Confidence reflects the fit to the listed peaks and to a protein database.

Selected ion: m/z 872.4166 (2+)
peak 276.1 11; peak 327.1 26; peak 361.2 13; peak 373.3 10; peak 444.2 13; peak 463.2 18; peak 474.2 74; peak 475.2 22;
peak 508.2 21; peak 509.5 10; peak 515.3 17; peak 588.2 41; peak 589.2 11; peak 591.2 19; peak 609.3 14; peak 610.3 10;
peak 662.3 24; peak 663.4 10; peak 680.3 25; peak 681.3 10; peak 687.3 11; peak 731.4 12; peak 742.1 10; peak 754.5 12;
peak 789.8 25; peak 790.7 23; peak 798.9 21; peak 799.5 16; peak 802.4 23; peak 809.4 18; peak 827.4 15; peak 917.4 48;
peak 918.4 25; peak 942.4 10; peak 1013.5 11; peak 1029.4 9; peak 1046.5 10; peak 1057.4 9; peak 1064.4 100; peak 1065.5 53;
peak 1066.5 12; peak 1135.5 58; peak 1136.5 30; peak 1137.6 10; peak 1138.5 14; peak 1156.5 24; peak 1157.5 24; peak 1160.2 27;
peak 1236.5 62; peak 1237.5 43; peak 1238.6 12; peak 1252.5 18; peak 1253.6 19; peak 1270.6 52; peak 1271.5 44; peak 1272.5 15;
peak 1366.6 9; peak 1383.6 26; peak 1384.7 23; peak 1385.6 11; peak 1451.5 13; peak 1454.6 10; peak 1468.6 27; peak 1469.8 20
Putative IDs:
1) FAAAFTAFDDVNPTKE (0.99)
Molecular formula: C80H114N18O26
Monoisotopic mass: 1742.8152 Da
Mass error: +2.0 ppm
Matched intensity: 77%
Organism: Schizosaccharomyces pombe
Residues the ladder does not order: F1-A3, P13-T14, K15-E16
Fragment ions:
peak 276.1 11 "y2"; peak 327.1 26 "n/a"; peak 361.2 13 "b4"; peak 373.3 10 "n/a"; peak 444.2 13 "n/a"; peak 463.2 18 "n/a"; peak 474.2 74 "y4"; peak 475.2 22 "y4 isotope";
peak 508.2 21 "b5"; peak 509.5 10 "n/a"; peak 515.3 17 "n/a"; peak 588.2 41 "y5"; peak 589.2 11 "y5 isotope"; peak 591.2 19 "b6-H2O"; peak 609.3 14 "b6"; peak 610.3 10 "n/a";
peak 662.3 24 "b7-H2O"; peak 663.4 10 "b7-H2O isotope"; peak 680.3 25 "b7"; peak 681.3 10 "b7 isotope"; peak 687.3 11 "y6"; peak 731.4 12 "n/a"; peak 742.1 10 "n/a"; peak 754.5 12 "n/a";
peak 789.8 25 "n/a"; peak 790.7 23 "n/a"; peak 798.9 21 "y15++ or b15++"; peak 799.5 16 "n/a"; peak 802.4 23 "y7"; peak 809.4 18 "b8-H2O"; peak 827.4 15 "b8"; peak 917.4 48 "y8";
peak 918.4 25 "y8 isotope"; peak 942.4 10 "b9"; peak 1013.5 11 "n/a"; peak 1029.4 9 "a10"; peak 1046.5 10 "n/a"; peak 1057.4 9 "b10"; peak 1064.4 100 "y9"; peak 1065.5 53 "y9 isotope";
peak 1066.5 12 "n/a"; peak 1135.5 58 "y10"; peak 1136.5 30 "y10 isotope"; peak 1137.6 10 "n/a"; peak 1138.5 14 "b11-H2O"; peak 1156.5 24 "b11"; peak 1157.5 24 "n/a"; peak 1160.2 27 "n/a";
peak 1236.5 62 "y11"; peak 1237.5 43 "y11 isotope"; peak 1238.6 12 "n/a"; peak 1252.5 18 "b12-H2O"; peak 1253.6 19 "b12-NH3"; peak 1270.6 52 "b12"; peak 1271.5 44 "b12 isotope"; peak 1272.5 15 "n/a";
peak 1366.6 9 "y12-NH3"; peak 1383.6 26 "y12"; peak 1384.7 23 "y12 isotope"; peak 1385.6 11 "n/a"; peak 1451.5 13 "b14-NH3"; peak 1454.6 10 "y13"; peak 1468.6 27 "b14"; peak 1469.8 20 "b14 isotope"

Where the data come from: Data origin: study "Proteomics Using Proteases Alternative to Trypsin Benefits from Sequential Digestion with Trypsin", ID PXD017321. The material is from Schizosaccharomyces pombe OY26. Recorded for this sample: strain: oy26; material: whole cell lysate; extract: in-gel digest with GluC. Protease used: Glu-C. These are CID spectra acquired on LTQ Orbitrap Elite. The fragment scans are low resolution (about ±0.5 m/z).